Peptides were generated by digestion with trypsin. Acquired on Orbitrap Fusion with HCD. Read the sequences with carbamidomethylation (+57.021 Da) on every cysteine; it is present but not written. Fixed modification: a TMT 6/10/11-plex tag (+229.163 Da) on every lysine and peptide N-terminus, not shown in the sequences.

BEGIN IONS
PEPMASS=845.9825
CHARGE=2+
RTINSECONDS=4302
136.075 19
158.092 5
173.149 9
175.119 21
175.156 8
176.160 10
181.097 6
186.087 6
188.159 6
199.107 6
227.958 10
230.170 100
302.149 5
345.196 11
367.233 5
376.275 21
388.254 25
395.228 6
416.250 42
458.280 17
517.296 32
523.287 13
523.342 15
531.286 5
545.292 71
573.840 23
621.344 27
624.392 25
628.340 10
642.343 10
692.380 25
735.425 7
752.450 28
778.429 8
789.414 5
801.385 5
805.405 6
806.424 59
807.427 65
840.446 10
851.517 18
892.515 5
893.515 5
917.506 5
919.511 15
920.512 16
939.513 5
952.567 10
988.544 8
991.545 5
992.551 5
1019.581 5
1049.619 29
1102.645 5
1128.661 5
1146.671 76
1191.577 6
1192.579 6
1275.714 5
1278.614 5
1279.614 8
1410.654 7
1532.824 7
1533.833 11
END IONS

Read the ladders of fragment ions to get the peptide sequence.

From precursor m/z 845.9825 and charge 2+, the neutral mass comes to 1689.950 Da.

In the y series, reading runs from the C-terminus and begins at water plus a proton (19.018):
y1 376.275: +357.257 = K(+229.16)
y2 523.342: +147.067 = F
y3 624.392: +101.050 = T
y4 752.450: +128.058 = Q
y5 851.517: +99.067 = V
y6 952.567: +101.050 = T
y7 1049.619: +97.052 = P
y8 1146.671: +97.052 = P
y9 1275.714: +129.043 = E
Last y -> MH+ (whole peptide): 415.24 = W with the terminal +229.16

b ladder (N-terminus first), start = proton (1.007):
b1 416.250: +415.243 = W with the terminal +229.16
b2 545.292: +129.042 = E
b3 642.343: +97.051 = P
b5 840.446: +198.103 = perhaps P + T (order unknown)
b6 939.513: +99.067 = V

Answer: the peptide is WEPPTVQTFK, with calculated mass 1689.950 Da.

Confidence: 0.99
Fragment matches:
376.275	y1+
523.342	y2+
624.392	y3+
752.450	y4+
851.517	y5+
952.567	y6+
1049.619	y7+
1146.671	y8+
573.840	y8++
1275.714	y9+
416.250	b1+
545.292	b2+
642.343	b3+
840.446	b5+
939.513	b6+
735.425	y4-NH3+
1128.661	y8-H2O+
388.254	a1+
517.296	a2+
181.097	internal PT-H2O
199.107	internal PT
395.228	internal PPTV
523.287	internal PPTVQ
230.170	intact tag